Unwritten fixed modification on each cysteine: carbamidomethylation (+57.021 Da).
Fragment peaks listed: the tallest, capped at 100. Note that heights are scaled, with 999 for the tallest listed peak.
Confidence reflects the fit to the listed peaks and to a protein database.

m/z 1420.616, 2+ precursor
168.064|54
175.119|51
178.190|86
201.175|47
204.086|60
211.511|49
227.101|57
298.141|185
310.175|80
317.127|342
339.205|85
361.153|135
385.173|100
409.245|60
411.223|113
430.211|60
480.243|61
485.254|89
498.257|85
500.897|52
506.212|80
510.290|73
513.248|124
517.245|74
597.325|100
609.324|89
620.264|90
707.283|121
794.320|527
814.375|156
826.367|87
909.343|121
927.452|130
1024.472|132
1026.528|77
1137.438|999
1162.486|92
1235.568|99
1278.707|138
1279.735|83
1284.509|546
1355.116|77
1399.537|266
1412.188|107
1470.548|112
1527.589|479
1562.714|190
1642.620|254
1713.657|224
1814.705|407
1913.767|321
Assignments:
| m/z | ion |
|---|---|
| 175.12 | y1+ |
| 227.10 | int(PE) |
| 298.14 | int(PEA) |
| 317.13 | b3+ |
| 361.15 | int(CIS) |
| 385.17 | int(SPEA) |
| 411.22 | int(PEAI) |
| 430.21 | b4+ |
| 506.21 | y4+ |
| 510.29 | int(PEAIV) |
| 517.25 | b5+ |
| 620.26 | y5+ |
| 707.28 | y6+ |
| 794.32 | y7+ |
| 814.38 | b8+ |
| 909.34 | y8+ |
| 927.45 | b9+ |
| 1026.53 | b10+ |
| 1137.44 | y10+ |
| 1162.49 | y22++ |
| 1284.51 | y11+ |
| 1399.54 | y12+ |
| 1527.59 | y14+ |
| 1642.62 | y15+ |
| 1713.66 | y16+ |
| 1814.71 | y17+ |
| 1913.77 | y18+ |
Best hit: GVCISPEAIVTADGADFPMDSSNGNCR - firm, 99%
Monoisotopic mass: 2839.2211 Da; Cleavages seen: 18 of 26; Protein: Secreted frizzled-related protein 3 (FRZB, Q92765); Residues whose order the peaks leave open: G1-C3, P6-A8, G14-A15, P18-M19, G24-C26

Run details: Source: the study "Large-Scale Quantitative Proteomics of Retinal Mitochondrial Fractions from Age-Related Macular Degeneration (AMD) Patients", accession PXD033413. The analysed material came from Homo sapiens. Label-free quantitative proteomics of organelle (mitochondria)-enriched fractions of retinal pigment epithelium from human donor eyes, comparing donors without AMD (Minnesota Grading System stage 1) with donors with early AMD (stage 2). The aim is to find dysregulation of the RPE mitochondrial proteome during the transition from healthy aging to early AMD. The sample: material: retinal pigment epithelium, organelle-enriched fraction; clinical group: early AMD (Minnesota Grading System stage 2). Protease used: trypsin. Instrument used: Orbitrap Fusion Lumos.